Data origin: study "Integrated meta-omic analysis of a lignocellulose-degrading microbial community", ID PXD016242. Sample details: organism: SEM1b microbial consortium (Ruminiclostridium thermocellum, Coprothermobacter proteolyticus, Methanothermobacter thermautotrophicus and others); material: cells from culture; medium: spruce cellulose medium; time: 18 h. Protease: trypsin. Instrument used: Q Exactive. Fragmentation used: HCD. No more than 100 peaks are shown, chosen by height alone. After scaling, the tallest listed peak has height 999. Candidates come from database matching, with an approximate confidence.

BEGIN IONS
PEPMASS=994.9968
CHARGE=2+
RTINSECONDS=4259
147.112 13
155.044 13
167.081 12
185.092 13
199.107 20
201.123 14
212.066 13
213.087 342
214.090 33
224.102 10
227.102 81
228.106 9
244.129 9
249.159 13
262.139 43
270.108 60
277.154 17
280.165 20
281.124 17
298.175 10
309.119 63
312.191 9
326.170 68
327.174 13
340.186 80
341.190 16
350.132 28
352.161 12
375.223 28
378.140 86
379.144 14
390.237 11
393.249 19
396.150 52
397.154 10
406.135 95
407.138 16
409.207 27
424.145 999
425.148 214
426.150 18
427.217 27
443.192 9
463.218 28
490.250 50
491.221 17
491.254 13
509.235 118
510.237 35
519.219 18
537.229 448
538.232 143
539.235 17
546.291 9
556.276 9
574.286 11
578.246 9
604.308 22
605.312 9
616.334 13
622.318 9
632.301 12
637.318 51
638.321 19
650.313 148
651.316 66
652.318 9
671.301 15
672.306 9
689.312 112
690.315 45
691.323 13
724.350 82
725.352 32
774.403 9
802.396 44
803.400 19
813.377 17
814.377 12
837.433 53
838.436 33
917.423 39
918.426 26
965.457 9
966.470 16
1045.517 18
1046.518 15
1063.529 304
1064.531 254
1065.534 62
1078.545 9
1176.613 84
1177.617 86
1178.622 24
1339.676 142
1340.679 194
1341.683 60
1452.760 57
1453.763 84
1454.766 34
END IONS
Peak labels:
* 147.112 = y(1)+ +K
* 262.139 = y(2)+ +D
* 375.223 = y(3)+ +I
* 490.250 = y(4)+ +D
* 637.318 = y(5)+ +F
* 724.350 = y(6)+ +S
* 837.433 = y(7)+ +L
* 966.470 = y(8)+ +E
* 1063.529 = y(9)+ +P
* 1176.613 = y(10)+ +L
* 1339.676 = y(11)+ +Y
* 1452.760 = y(12)+ +I
* 155.044 = b(2)+ +GN(-nh3)
* 212.066 = b(3)+ +G
* 309.119 = b(4)+ +P
* 424.145 = b(5)+ +D
* 537.229 = b(6)+ +L
* 650.313 = b(7)+ +I
* 813.377 = b(8)+ +Y
* 244.129 = y(2)-H2O+
* 1045.517 = y(9)-H2O+
* 406.135 = b(5)-H2O+
* 519.219 = b(6)-H2O+
* 632.301 = b(7)-H2O+
* 281.124 = a(4)+
* 396.150 = a(5)+
* 509.235 = a(6)+
* 622.318 = a(7)+
* 185.092 = internal-PD-CO
* 199.107 = internal-PE-CO
* 201.123 = internal-LS
* 213.087 = internal-PD
* 227.102 = internal-PE
* 249.159 = internal-IY-CO
* 270.108 = internal-GPD
* 277.154 = internal-IY
* 326.170 = internal-PDL
* 340.186 = internal-LPE
* 350.132 = internal-SFD
* 390.237 = internal-LIY
* 427.217 = internal-PELS
* 463.218 = internal-LSFD
* 574.286 = internal-PELSF
* 689.312 = internal-PELSFD
* 214.090 = internal-PD M+1
* 228.106 = internal-PE M+1
* 327.174 = internal-PDL M+1
* 341.190 = internal-LPE M+1
* 397.154 = a(5)+ M+1
* 407.138 = b(5)-H2O+ M+1
* 425.148 = b(5)+ M+1
* 426.150 = b(5)+ M+2
* 491.254 = y(4)+ M+1
* 510.237 = a(6)+ M+1
* 538.232 = b(6)+ M+1
* 539.235 = b(6)+ M+2
* 638.321 = y(5)+ M+1
* 651.316 = b(7)+ M+1
* 652.318 = b(7)+ M+2
* 690.315 = internal-PELSFD M+1
* 691.323 = internal-PELSFD M+2
* 725.352 = y(6)+ M+1
* 814.377 = b(8)+ M+1
* 838.436 = y(7)+ M+1
* 1046.518 = y(9)-H2O+ M+1
* 1064.531 = y(9)+ M+1
* 1065.534 = y(9)+ M+2
* 1177.617 = y(10)+ M+1
* 1178.622 = y(10)+ M+2
* 1340.679 = y(11)+ M+1
* 1341.683 = y(11)+ M+2
* 1453.763 = y(12)+ M+1
* 1454.766 = y(12)+ M+2
Likeliest peptide: GN(-nh3)GPDLIYLPELSFDIDK - 70%; else something unlisted - 30%
Neutral mass: 1987.979 Da